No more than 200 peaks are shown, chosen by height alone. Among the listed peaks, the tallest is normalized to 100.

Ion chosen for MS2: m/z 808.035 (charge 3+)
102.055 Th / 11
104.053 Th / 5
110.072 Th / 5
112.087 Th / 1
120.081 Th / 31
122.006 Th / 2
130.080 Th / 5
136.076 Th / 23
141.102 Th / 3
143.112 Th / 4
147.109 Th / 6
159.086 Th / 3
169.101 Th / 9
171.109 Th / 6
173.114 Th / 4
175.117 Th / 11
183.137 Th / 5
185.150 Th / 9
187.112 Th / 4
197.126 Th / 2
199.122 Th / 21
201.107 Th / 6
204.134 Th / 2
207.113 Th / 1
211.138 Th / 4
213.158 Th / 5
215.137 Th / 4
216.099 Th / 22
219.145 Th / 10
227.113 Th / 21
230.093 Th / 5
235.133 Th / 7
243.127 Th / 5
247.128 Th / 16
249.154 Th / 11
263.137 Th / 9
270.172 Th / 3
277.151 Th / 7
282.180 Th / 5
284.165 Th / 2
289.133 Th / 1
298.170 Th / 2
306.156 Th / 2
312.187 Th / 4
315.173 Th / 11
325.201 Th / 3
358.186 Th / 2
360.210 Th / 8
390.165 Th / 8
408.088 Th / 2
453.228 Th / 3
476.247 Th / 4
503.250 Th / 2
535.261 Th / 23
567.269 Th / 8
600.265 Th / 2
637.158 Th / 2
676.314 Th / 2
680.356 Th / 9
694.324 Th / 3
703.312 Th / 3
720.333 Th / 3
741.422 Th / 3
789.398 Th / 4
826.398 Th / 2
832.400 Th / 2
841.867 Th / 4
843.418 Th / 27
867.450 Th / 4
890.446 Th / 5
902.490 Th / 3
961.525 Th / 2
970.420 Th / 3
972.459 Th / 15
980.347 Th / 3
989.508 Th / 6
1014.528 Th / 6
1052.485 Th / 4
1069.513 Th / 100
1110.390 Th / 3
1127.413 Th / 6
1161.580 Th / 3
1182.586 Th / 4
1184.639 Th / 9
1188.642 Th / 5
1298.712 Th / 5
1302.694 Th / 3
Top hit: VFIMDNC(mmts)EELIPEYLNFMR (prob. 99%)
Calculated monoisotopic mass: 2421.0877 Da; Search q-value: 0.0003; Species: Gallus gallus; Stretches of unproven order: V1-N6, C7-E9
Peak annotations:
102.055 → Imm-E
104.053 → Imm-M
112.087 → Imm-R-NH3
120.081 → Imm-F
136.076 → Imm-Y
175.117 → y1
219.145 → a2
227.113 → y3++
289.133 → y2-NH3
306.156 → y2
390.165 → PEY internal
408.088 → C(mmts)EE internal
453.228 → y3
503.250 → IPEY internal
535.261 → y8++
567.269 → y4
680.356 → y5
703.312 → b6-NH3
720.333 → b6
826.398 → y6-NH3
843.418 → y6
972.459 → y7
980.347 → b8-H2O
1052.485 → y8-NH3
1069.513 → y8
1110.390 → b9-NH3
1127.413 → b9
1182.586 → y9

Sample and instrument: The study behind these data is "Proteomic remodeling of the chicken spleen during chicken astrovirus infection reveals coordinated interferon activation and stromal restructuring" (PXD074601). The material is from Gallus gallus. The study asks how chicken astrovirus infection, linked to white chick syndrome, changes the spleen proteome. Twenty-one-day-old specific-pathogen-free White Leghorn chickens were orally infected with the virus or given PBS, and spleens taken 4 days later were compared by label-free quantitative proteomics and integrated with earlier RNA-seq data. Sample details: strain: specific-pathogen-free White Leghorn; material: spleen; time: 4 days post-infection. Cleaved with trypsin. The mass spectrometer used for acquisition was Q Exactive.